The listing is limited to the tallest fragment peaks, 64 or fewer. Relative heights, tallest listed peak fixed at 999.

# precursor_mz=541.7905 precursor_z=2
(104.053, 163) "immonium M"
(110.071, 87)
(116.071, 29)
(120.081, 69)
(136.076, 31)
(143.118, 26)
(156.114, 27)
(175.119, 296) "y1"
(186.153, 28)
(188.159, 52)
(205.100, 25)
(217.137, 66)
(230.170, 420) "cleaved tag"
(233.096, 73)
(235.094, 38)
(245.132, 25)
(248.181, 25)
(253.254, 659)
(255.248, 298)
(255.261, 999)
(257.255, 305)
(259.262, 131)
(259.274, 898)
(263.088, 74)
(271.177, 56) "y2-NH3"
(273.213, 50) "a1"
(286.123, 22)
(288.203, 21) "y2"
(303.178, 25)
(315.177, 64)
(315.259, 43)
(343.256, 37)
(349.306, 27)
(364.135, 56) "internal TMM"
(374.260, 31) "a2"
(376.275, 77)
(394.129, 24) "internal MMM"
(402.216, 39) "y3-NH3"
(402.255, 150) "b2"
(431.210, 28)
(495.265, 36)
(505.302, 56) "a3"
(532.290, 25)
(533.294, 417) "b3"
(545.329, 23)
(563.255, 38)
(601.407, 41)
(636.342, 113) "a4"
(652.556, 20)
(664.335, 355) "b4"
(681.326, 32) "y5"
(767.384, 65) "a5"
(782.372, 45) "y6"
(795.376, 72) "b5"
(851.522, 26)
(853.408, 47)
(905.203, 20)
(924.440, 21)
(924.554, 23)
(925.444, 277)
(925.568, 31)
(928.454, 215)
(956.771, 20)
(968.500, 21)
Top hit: [TMT6plex]-ATMMMIR
Confidence in the match: high
Next best: -
Molecular formula: C42[13C]4H84N11[15N]O11S3
Theoretical neutral mass: 1081.5649 Da
Mass error: +1.4 ppm
Share of listed intensity explained: 32%
Order taken from the database: none

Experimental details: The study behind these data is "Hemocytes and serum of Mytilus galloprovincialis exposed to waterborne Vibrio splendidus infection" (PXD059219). Taxon: Mytilus galloprovincialis. The sample: run type: fraction series; material: hemocytes; tmt mix: 5 control and 5 Vibrio splendidus infected pools; fraction: high pH fraction 8. The peptides result from digestion with trypsin. MS used: LTQ Orbitrap Elite.